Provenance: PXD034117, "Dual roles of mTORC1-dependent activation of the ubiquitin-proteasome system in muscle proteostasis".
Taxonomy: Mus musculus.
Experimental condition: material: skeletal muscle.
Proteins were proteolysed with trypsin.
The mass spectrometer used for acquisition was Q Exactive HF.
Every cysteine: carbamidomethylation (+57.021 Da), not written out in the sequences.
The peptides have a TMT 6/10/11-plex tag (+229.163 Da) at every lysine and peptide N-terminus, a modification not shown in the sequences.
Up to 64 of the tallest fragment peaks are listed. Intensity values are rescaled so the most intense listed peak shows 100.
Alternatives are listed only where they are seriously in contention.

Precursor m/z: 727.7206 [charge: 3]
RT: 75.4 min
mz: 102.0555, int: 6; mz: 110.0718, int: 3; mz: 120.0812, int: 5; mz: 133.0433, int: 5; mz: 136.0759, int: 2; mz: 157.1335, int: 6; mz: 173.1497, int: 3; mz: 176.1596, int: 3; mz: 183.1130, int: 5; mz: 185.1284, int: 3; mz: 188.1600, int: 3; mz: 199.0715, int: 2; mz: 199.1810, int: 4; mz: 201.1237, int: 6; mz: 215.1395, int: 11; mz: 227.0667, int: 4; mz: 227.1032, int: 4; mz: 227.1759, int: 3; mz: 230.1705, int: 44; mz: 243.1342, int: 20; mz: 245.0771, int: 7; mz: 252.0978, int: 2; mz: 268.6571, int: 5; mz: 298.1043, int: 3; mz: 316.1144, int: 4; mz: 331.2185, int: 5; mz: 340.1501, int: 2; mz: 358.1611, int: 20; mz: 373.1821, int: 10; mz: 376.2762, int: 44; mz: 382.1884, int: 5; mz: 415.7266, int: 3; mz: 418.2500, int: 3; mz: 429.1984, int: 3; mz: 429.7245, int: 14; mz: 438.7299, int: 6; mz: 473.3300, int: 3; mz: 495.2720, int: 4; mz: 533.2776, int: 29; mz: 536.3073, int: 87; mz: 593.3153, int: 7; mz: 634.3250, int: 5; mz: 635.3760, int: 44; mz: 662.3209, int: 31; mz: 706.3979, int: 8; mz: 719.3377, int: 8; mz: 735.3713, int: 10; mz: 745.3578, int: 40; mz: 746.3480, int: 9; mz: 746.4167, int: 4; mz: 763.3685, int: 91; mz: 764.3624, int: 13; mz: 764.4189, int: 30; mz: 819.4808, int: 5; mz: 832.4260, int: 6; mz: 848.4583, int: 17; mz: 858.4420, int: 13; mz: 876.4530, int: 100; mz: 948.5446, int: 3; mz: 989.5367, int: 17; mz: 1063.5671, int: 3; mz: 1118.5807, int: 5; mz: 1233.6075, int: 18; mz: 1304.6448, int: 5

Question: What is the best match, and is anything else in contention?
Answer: TSDETLLEDAIEVCK (confidence 0.99)

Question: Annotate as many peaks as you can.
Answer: y1 (376.2762); y2 (536.3073); y2^2 (268.6571); y3 (635.3760); y4 (764.4189); y6 (948.5446); y7 (1063.5671); b1 (331.2185); b2 (418.2500); b3 (533.2776); b4 (662.3209); b5 (763.3685); b6 (876.4530); b7 (989.5367); b8 (1118.5807); b9 (1233.6075); b10 (1304.6448); b5-H2O (745.3578); b6-H2O (858.4420); a4 (634.3250); a5 (735.3713); a6 (848.4583); int AI-CO (157.1335); int AI (185.1284); int LL-CO (199.1810); int TL (215.1395); int DE-H2O (227.0667); int LL (227.1759); int LE (243.1342); int DE (245.0771); int EDA-H2O (298.1043); int EDA (316.1144); int LED-H2O (340.1501); int LED (358.1611); int LEDA (429.1984); imm. E (102.0555); imm. C(cam) (133.0433); intact tag (230.1705)